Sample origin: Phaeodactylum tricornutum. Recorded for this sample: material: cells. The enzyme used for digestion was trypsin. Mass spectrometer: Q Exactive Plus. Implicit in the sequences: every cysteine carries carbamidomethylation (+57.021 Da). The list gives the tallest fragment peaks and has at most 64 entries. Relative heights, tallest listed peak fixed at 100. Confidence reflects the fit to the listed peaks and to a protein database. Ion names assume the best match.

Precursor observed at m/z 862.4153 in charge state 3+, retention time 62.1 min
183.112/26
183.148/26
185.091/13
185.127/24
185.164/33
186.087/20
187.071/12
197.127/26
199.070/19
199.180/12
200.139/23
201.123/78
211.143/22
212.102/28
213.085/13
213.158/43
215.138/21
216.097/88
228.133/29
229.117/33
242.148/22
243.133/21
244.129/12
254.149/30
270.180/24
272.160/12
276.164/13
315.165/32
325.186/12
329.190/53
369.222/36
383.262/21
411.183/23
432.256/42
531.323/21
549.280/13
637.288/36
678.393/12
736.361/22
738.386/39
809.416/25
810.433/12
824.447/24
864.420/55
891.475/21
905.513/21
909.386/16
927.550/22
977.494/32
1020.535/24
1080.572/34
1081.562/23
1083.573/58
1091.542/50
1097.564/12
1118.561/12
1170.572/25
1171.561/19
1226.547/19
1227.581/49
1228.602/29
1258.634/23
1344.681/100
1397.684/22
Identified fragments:
637.288 y5+
736.361 y6+
864.420 y7+
977.494 y8+
1091.542 y9+
1344.681 y12+
216.097 b2+
315.165 b3+
199.070 b2-NH3+
254.149 internal PGV
Likeliest peptide: SQVFSTYADNQPGVNIQVFEGER
Assignment confidence: 0.90
Modified residues: none; Mass error: +1.8 ppm; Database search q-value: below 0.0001; Source protein: Heat shock protein 70 (Hsp70_2, B7G3Y2); Protein positions: 515-537; Protein's organism: Phaeodactylum tricornutum